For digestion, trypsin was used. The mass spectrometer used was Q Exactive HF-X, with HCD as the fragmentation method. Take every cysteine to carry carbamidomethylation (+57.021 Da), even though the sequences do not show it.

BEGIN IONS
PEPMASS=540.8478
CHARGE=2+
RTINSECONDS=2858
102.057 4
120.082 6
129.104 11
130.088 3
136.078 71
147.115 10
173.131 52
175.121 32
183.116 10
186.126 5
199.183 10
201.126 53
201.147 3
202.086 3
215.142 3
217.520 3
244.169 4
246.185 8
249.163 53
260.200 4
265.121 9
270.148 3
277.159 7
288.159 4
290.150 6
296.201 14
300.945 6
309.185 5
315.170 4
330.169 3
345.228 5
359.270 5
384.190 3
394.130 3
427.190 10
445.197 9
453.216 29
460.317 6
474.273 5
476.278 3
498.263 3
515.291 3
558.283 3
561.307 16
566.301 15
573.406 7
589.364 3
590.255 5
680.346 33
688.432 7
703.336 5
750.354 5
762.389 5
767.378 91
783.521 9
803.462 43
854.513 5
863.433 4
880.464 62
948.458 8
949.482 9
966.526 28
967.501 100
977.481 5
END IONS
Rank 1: LIQQLQLPK
Confidence in the match: fairly high
Theoretical neutral mass: 1079.6703 Da
Precursor mass error: +10.0 ppm
Intensity explained: 3%
Bonds covered: 3 of 8
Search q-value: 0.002
Measured neutral mass: 1079.681 Da
Residues the ladder does not order: Q3-L7
Peak annotations: 147.115 [y1], 199.183 [a2], 854.513 [y7], 244.169 [y2], 130.088 [y1-NH3]